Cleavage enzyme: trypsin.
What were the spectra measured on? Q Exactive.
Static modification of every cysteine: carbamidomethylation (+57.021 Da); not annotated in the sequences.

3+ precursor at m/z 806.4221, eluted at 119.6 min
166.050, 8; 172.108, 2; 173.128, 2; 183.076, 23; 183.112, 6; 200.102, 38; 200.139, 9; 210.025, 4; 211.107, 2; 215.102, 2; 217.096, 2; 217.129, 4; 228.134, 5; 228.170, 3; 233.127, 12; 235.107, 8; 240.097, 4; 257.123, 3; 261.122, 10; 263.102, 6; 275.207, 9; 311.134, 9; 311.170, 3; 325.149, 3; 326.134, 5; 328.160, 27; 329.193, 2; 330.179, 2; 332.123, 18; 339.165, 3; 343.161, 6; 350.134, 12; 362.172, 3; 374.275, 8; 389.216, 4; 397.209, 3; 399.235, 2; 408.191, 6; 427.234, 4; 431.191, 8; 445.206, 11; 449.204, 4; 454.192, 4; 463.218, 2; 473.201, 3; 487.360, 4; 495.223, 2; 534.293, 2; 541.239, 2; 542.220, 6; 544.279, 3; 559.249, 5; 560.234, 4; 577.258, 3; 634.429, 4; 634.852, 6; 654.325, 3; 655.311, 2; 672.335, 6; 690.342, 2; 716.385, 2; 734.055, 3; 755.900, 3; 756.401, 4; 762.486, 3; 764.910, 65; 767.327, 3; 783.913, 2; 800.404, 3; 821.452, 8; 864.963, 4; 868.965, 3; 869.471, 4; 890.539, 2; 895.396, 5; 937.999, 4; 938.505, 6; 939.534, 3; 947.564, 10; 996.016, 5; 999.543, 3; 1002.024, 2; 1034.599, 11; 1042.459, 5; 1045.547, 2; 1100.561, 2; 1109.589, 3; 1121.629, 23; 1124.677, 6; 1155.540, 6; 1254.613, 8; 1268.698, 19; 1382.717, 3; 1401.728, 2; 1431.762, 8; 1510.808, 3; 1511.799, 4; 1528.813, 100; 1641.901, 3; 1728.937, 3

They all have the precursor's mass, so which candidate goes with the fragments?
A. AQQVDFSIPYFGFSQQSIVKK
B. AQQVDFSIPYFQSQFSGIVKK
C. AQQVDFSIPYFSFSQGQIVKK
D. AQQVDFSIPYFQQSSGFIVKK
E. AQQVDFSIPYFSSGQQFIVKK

The peptide is AQQVDFSIPYFSSGQQFIVKK (E).

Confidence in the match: very high, 99%
Peak labels: a2 = 172.108, b2-NH3 = 183.076, b2 = 200.102, internal QV-CO = 200.139, internal VD = 215.102, internal FS-H2O = 217.096, internal QV = 228.134, internal VK = 228.170, internal PY-CO = 233.127, internal FS = 235.107, internal QQ = 257.123, internal PY = 261.122, internal DF = 263.102, y2 = 275.207, b3-NH3 = 311.134, b3 = 328.160, internal DFS-H2O = 332.123, internal QVD = 343.161, internal DFS = 350.134, internal VDF = 362.172, y3 = 374.275, internal QFI = 389.216, a4 = 399.235, internal PYF = 408.191, b4 = 427.234, internal VDFS = 449.204, internal DFSI = 463.218, y4 = 487.360, internal PYFS = 495.223, y5 = 634.429, y11^2+ = 634.852, y12^2+ = 716.385, y13-H2O^2+ = 755.900, y13-NH3^2+ = 756.401, y6 = 762.486, y13^2+ = 764.910, y14^2+ = 821.452, y15^2+ = 864.963, y7 = 890.539, y16^2+ = 938.505, y8 = 947.564, y17^2+ = 996.016, y9 = 1034.599, y18^2+ = 1045.547, y19^2+ = 1109.589, y10 = 1121.629, y11 = 1268.698, y12 = 1431.762, y13-H2O = 1510.808, y13-NH3 = 1511.799, y13 = 1528.813, y14 = 1641.901, y15 = 1728.937